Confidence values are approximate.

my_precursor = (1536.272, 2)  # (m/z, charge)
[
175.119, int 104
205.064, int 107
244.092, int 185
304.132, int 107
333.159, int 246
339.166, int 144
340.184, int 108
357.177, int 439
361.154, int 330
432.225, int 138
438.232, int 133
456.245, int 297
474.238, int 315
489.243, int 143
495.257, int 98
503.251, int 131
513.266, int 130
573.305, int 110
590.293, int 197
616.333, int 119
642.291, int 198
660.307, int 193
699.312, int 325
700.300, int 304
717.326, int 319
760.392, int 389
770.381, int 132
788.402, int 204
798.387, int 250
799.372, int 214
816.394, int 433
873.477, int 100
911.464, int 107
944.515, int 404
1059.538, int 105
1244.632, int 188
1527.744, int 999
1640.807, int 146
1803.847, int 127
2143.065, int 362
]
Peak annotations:
m/z 175.119: y1
m/z 432.225: y3
m/z 489.243: y4
m/z 590.293: y5
m/z 760.392: y7
m/z 873.477: y8
m/z 944.515: y9
m/z 1059.538: y10
m/z 1244.632: y12
m/z 1527.744: y15
m/z 1640.807: y16
m/z 2143.065: y20
m/z 244.092: b2
m/z 357.177: b3
m/z 456.245: b4
m/z 513.266: b5
m/z 660.307: b6
m/z 717.326: b7
m/z 816.394: b8
m/z 339.166: b3-H2O
m/z 438.232: b4-H2O
m/z 495.257: b5-H2O
m/z 642.291: b6-H2O
m/z 699.312: b7-H2O
m/z 700.300: b7-NH3
m/z 798.387: b8-H2O
m/z 799.372: b8-NH3
m/z 911.464: b9-H2O
m/z 788.402: a8
m/z 205.064: int(GM(ox))
m/z 304.132: int(VGM(ox))
m/z 340.184: int(PLE)
m/z 361.154: int(VGM(ox)G)
m/z 503.251: int(PLEY)
m/z 616.333: int(PLEYL)
Hits:
1. (ac)-SNLVGM(ox)GVIPLEYLPGENADALGLTGQER: 0.90
Modifications: acetylation on the N-terminus and oxidation on M6 | Elemental formula: C133H215N35O46S | Calculated mass: 3070.5281 Da | Bonds covered: 19 of 28 | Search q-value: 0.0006 | Organism: Homo sapiens | Order taken from the database: S1-N2, P10-Y13, P15-E17, N18-A19, G23-L24, Q27-E28

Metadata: In terms of species, the sample is from Homo sapiens. Sample conditions: run type: fraction series; material: kidney cortex biopsy, pooled; fraction: gel slice 08. The protease here was trypsin. The instrument used was Q Exactive HF.